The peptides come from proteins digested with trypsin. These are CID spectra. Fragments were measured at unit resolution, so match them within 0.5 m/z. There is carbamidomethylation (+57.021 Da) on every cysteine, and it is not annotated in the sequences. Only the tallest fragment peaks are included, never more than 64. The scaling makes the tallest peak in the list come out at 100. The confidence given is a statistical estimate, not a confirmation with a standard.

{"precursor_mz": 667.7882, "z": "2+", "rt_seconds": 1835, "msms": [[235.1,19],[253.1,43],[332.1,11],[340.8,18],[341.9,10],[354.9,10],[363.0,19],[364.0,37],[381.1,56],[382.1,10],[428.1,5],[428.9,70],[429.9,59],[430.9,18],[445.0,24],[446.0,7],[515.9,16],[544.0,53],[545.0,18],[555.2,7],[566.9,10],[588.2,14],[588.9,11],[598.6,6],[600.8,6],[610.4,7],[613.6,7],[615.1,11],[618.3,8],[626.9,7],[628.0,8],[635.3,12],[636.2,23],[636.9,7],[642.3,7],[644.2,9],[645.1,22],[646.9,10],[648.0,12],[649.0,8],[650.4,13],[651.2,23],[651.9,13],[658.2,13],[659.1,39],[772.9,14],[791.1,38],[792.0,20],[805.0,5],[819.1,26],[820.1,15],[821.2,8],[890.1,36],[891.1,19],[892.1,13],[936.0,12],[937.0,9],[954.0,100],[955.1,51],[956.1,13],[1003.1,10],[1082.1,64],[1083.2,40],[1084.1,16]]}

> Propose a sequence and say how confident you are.
DSEIAM[+15.9949]GAYQPH
Estimated confidence: very high, 99%

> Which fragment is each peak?
y2 = 253.1; y3-18 = 363.0; y3-17 = 364.0; y3 = 381.1; y3 13C = 382.1; b4 = 445.0; b4 13C = 446.0; b5 = 515.9; y4 = 544.0; y4 13C = 545.0; y5 = 615.1; b6-18 = 645.1; b8 = 791.1; b8 13C = 792.0; y7 = 819.1; y7 13C = 820.1; y8 = 890.1; y8 13C = 891.1; b9 = 954.0; b9 13C = 955.1; b10 = 1082.1; b10 13C = 1083.2